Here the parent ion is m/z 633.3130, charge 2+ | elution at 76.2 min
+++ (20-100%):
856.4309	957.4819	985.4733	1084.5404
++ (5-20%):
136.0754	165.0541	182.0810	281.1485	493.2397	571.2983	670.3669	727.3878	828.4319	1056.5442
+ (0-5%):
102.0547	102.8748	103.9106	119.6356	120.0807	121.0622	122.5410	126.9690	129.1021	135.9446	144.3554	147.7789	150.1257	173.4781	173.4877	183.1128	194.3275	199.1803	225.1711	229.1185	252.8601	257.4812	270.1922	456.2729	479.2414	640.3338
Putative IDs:
  RLWDVGEEVY (99%)
Molecular formula: C58H84N14O18; Monoisotopic mass: 1264.6088 Da; Matched intensity: 86%; Source protein: Pappalysin-1 (PAPPA, Q13219); Protein's organism: Homo sapiens; Measured neutral mass: 1264.611 Da
Explained peaks:
* 102.0547 = immonium E
* 136.0754 = immonium Y
* 182.0810 = y1
* 229.1185 = internal-EV
* 270.1922 = b2
* 281.1485 = y2
* 456.2729 = b3
* 493.2397 = b8^2
* 571.2983 = b4
* 670.3669 = b5
* 727.3878 = b6
* 828.4319 = a7
* 856.4309 = b7
* 957.4819 = a8
* 985.4733 = b8
* 1056.5442 = a9
* 1084.5404 = b9

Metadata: The origin of the sample is Homo sapiens. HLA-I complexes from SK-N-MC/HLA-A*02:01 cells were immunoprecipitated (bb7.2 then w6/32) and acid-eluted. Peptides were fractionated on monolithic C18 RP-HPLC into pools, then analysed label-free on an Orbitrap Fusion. These peptides were analyzed without prior protease digestion. Tandem mass spectra were obtained on Orbitrap Fusion.